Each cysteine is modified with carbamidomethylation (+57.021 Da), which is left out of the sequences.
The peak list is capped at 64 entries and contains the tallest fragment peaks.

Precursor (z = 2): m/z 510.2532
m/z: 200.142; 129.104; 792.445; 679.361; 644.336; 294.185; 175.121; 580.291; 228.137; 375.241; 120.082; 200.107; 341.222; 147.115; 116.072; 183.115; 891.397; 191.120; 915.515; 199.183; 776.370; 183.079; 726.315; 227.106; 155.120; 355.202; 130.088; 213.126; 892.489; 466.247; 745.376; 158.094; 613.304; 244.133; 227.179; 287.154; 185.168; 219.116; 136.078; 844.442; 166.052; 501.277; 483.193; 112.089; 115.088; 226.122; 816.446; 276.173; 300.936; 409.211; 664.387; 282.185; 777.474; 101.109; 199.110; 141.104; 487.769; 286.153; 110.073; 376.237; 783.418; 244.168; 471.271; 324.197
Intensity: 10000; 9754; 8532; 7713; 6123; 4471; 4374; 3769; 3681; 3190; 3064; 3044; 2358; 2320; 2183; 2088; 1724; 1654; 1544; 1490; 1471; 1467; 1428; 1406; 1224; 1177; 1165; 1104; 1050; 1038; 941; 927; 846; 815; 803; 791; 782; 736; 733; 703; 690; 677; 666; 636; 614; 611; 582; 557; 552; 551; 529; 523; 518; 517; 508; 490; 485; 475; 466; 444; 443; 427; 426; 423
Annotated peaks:
ion	m/z
y1+ +K	147.115
y2+ +F	294.185
y3+ +D	409.211
y5+ +GF	613.304
y6+ +Y	776.370
y7+ +D	891.397
b2+ +KD	244.133
b6+	726.315
y1-H2O+	129.104
y1-NH3+	130.088
y2-H2O+	276.173
b2-H2O+	226.122
b2-NH3+	227.106
a1+	101.109
immonium F	120.082
immonium Y	136.078
Match: KDYGFDFK [99%]
Calculated mass: 1018.4760 Da; Error: +15.5 ppm; Explained intensity: 27%; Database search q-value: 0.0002; From protein: Osmoprotectant ABC transporter substrate-binding protein (RAK27_17100, A0AAW9JYI0); Precursor neutral mass: 1018.492 Da; Order taken from the database: G4-F5

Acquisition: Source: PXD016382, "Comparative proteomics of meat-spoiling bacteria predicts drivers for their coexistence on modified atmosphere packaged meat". Recorded for this sample: material: bacterial cells; medium: meat simulation medium; time: exponential growth phase. Digestion enzyme: trypsin. For these measurements the instrument was Q Exactive HF-X and fragmentation was done by HCD.